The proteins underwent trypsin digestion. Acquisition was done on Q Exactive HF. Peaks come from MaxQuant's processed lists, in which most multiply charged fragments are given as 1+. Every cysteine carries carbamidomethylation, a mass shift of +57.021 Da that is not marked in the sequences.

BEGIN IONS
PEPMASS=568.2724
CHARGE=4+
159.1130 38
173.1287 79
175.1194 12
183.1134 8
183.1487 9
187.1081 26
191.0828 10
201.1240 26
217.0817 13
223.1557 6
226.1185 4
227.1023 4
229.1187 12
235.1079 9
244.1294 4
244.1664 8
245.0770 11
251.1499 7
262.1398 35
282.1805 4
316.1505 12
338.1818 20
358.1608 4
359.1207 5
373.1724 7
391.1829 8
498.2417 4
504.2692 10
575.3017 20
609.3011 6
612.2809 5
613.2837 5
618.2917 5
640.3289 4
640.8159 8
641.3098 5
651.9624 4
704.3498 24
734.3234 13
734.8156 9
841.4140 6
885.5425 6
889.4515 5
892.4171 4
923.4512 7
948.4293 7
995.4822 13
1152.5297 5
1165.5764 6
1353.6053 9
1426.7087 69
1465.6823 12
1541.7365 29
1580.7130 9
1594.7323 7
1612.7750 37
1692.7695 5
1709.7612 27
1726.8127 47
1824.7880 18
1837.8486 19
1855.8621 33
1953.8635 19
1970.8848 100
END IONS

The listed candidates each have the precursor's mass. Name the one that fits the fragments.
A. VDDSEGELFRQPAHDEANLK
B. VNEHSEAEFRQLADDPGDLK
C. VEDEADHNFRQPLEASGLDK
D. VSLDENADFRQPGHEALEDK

Chosen: D (VSLDENADFRQPGHEALEDK). Per candidate, the matched b and y ions number 0 for A, 1 for B, 3 for C and 16 for D.

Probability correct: 0.99
Fragment ions: 262.1398 (y2), 391.1829 (y3), 504.2692 (y4), 575.3017 (y5), 704.3498 (y6), 841.4140 (y7), 995.4822 (y9), 498.2417 (y9²⁺), 640.3289 (y11²⁺), 1426.7087 (y12), 1541.7365 (y13), 1612.7750 (y14), 1726.8127 (y15), 1855.8621 (y16), 1970.8848 (y17), 187.1081 (b2), 244.1294 (y2-H2O), 373.1724 (y3-H2O), 1837.8486 (y16-H2O), 1953.8635 (y17-NH3), 282.1805 (b3-H2O), 159.1130 (a2), 173.1287 (int(SL-CO)), 183.1134 (int(SL-H2O)), 201.1240 (int(SL)), 217.0817 (int(DE-CO)), 226.1185 (int(QP)), 229.1187 (int(LD)), 245.0770 (int(DE)), 316.1505 (int(SLD)), 358.1608 (int(LDE)), 359.1207 (int(DEN))